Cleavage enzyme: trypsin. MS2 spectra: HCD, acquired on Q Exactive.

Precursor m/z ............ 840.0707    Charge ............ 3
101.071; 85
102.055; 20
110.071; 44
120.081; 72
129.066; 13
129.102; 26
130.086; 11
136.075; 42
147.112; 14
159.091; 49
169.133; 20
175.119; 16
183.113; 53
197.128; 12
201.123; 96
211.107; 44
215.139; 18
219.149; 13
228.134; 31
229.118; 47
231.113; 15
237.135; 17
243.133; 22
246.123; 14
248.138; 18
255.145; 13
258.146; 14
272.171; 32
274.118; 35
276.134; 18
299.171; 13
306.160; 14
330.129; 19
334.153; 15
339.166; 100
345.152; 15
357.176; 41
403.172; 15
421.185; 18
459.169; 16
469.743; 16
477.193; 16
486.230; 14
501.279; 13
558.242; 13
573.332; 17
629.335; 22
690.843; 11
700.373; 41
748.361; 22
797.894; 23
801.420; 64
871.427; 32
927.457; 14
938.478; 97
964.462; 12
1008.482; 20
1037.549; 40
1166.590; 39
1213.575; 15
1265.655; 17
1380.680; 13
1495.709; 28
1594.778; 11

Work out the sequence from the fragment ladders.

The precursor at m/z 840.0707 with charge 3+ has a neutral mass of 2517.190 Da.

The y-ion series, read from the C-terminus, with a start of 19.018 (water plus a proton):
y1 175.119: +156.101 = R
y2 272.171: +97.052 = P
y4 501.279: +229.108 = possibly Q + T
y5 629.335: +128.056 = Q
y6 700.373: +71.038 = A
y7 801.420: +101.047 = T
y8 938.478: +137.058 = H
y9 1037.549: +99.071 = V
y10 1166.590: +129.041 = E
y11 1265.655: +99.065 = V
y12 1380.680: +115.025 = D
y13 1495.709: +115.029 = D
y14 1594.778: +99.069 = V
Interval from the last y ion to the full peptide (MH+): 923.42 = residues not identified by this step

b-ion ladder, read starting at the N-terminus, from a single proton (1.007):
b2 229.118: +228.111 = possibly D + L/I, or E + V, or M + P
b3 357.176: +128.058 = Q

Across the two ladders, b 357.176 to the complement of y 1594.778: 567.25 = residues not identified by this step

These singly charged ions give only part of the sequence: {228.111}Q{567.25}VDDVEVHTAQ{229.108}PR.

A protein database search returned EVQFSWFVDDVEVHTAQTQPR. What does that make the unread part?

- EV: calculated 228.111, observed 228.111
- FSWF: calculated 567.248, observed 567.25
- TQ: calculated 229.106, observed 229.108
Whole peptide: calculated 2517.192 Da, measured 2517.190.

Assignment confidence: 99%
Fragment assignments: 101.071 = imm. Q | 102.055 = a1 | 110.071 = imm. H | 120.081 = imm. F | 159.091 = imm. W | 175.119 = y1 | 201.123 = a2 | 211.107 = b2-H2O | 228.134 = internal VQ | 229.118 = b2 | 237.135 = internal VH | 246.123 = internal SW-CO | 248.138 = internal QF-CO | 255.145 = y2-NH3 | 272.171 = y2 | 274.118 = internal SW | 276.134 = internal QF | 306.160 = internal WF-CO | 330.129 = internal VDD | 334.153 = internal WF | 339.166 = b3-H2O | 357.176 = b3 | 403.172 = internal FSW-H2O | 421.185 = internal FSW | 459.169 = internal DDVE | 469.743 = y8++ | 486.230 = b4-H2O | 501.279 = y4 | 629.335 = y5 | 690.843 = y12++ | 700.373 = y6 | 748.361 = y13++ | 797.894 = y14++ | 801.420 = y7 | 871.427 = y15++ | 938.478 = y8 | 964.462 = y16++ | 1037.549 = y9 | 1166.590 = y10 | 1265.655 = y11 | 1380.680 = y12 | 1495.709 = y13 | 1594.778 = y14